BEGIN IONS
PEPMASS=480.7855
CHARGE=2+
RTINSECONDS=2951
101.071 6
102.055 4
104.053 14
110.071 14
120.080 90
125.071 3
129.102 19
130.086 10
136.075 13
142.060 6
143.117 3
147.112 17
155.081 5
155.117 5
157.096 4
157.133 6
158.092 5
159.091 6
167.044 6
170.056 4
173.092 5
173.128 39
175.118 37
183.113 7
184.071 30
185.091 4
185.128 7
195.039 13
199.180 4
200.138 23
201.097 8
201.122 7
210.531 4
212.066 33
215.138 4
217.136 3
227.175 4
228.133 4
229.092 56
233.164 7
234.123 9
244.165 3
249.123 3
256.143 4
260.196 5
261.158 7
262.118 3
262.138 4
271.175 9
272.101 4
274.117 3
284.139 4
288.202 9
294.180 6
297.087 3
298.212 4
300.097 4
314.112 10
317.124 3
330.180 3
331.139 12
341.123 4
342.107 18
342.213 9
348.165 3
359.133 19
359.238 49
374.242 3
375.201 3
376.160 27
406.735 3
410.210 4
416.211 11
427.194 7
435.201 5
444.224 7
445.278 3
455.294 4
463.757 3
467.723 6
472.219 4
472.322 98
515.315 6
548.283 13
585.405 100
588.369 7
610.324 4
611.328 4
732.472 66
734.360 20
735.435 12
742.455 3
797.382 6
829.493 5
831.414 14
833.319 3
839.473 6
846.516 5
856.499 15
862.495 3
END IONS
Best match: NNFLIAIR
ID confidence: 99%
Next best: none close
Share of listed intensity explained: 56%
Backbone bonds with an ion: 7 of 7
Protein: Sushi, von Willebrand factor type A, EGF and pentraxin domain-containing protein 1-like (LOC116291189, A0A6P8HGW1)
Protein positions: 558-565
Precursor neutral mass: 959.556 Da
Peak identities: 120.080 Imm-F, 157.133 internal IA-CO, 158.092 y1-NH3, 175.118 y1, 185.128 internal IA, 199.180 internal LI-CO, 201.097 a2, 212.066 b2-NH3, 227.175 internal LI, 229.092 b2, 233.164 internal FL-CO, 234.123 internal NF-CO, 261.158 internal FL, 262.118 internal NF, 271.175 y2-NH3, 288.202 y2, 298.212 internal LIA, 342.213 y3-NH3, 348.165 a3, 359.133 b3-NH3, 359.238 y3, 374.242 internal FLI, 375.201 internal NFL, 376.160 b3, 445.278 internal FLIA, 455.294 y4-NH3, 472.219 b4-NH3, 472.322 y4, 585.405 y5, 732.472 y6, 829.493 y7-NH3, 846.516 y7

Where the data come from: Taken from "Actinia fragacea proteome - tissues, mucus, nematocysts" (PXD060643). organism=Actinia fragacea. Recorded for this sample: extract: SDT buffer protein extract, trypsin digest. The peptides result from digestion with trypsin. Spectra from Q Exactive HF.